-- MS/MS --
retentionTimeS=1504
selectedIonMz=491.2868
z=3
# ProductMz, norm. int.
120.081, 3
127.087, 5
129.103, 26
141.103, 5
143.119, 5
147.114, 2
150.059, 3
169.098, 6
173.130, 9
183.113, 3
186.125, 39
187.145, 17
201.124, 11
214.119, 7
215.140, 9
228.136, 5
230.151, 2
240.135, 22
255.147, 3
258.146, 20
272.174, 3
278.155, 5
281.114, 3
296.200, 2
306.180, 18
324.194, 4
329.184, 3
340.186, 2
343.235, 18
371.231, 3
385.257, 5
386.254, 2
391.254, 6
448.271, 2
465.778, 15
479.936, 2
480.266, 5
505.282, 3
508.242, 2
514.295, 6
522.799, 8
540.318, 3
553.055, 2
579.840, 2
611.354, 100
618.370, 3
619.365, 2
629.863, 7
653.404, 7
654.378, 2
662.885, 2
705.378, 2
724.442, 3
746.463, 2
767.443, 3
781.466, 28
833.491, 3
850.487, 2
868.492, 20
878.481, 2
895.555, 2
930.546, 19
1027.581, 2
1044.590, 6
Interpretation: NVTLNPSKLNLKM - 99%
PTMs: none
Formula: C64H114N18O19S
Monoisotopic mass: 1470.8228 Da
Share of listed intensity explained: 24%
Bond coverage: 9 of 12
Protein: Iron-sulfur cluster carrier protein (DEACI_1800, A0A8S0XWN6)
Observed mass: 1470.839 Da
Order not fixed by the main ion series: N1-V2, T3-L4, N10-L11
Peak identities:
150.059 y1 +M
278.155 y2 +K
505.282 y4 +NL
618.370 y5 +L
746.463 y6 +K
833.491 y7 +S
930.546 y8 +P
465.778 y8++
1044.590 y9 +N
522.799 y9++
629.863 y11++ +TL
214.119 b2 +NV
186.125 a2
329.184 internal TLN
540.318 internal PSKLN
653.404 internal PSKLNL
Another precursor seems to contribute: LSGLPELPR (2+), giving b2 201.124, b3 258.146, y2 272.174, b4 371.231, y3 385.257, y5 611.354, y6 724.442, y8 868.492

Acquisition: Material from Acididesulfobacillus acetoxydans was analysed. Sample conditions: strain: DSM 29876; material: cells; medium: anoxic basal medium with glycerol and yeast extract; time: mid-exponential phase; treatment: sulfate as electron acceptor (20 mM sulfate). The proteins underwent trypsin digestion. Spectra from Orbitrap Exploris 480, fragmentation method HCD.